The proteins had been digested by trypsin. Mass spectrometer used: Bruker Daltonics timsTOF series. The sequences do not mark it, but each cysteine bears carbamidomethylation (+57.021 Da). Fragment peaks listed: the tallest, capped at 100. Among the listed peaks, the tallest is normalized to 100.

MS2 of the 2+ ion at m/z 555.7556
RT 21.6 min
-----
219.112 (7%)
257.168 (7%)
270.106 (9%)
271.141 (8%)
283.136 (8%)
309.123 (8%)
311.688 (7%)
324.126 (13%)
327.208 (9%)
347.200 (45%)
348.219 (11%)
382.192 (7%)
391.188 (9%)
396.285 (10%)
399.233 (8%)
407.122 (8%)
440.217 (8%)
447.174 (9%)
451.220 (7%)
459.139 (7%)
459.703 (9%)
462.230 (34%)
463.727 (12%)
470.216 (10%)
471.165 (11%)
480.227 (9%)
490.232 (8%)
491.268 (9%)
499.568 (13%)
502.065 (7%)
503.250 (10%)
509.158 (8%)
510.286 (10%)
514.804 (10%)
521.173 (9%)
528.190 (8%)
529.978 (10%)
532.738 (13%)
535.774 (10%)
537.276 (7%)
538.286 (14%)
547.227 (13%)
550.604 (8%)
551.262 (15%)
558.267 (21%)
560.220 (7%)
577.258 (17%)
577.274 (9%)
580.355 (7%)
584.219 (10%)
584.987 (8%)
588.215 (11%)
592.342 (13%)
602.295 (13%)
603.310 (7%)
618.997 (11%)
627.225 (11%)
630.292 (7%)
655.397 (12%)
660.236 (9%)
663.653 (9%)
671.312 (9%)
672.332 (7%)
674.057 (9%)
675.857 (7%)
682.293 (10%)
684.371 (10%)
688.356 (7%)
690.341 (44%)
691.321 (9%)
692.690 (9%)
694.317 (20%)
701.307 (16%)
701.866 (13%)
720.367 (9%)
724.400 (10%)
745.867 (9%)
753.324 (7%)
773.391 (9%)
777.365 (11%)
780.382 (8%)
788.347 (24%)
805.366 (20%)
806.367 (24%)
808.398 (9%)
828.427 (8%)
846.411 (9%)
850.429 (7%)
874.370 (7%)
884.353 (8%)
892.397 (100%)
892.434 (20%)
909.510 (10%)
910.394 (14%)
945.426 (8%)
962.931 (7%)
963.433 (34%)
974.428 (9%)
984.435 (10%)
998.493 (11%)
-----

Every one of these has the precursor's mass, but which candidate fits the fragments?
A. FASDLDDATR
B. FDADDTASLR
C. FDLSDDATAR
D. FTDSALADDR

The answer is A, FASDLDDATR. b and y ions that find a matching peak: 8 for A, 2 for B, 2 for C and 1 for D.

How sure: firm, 99%
Fragment ions:
- b_2, 219.11
- y_3, 347.20
- y_4, 462.23
- y_5, 577.26
- y_6-H2O, 672.33
- y_6, 690.34
- y_7-NH3, 788.35
- y_7, 805.37
- y_8, 892.40
- y_9-H2O, 945.43
- y_9, 963.43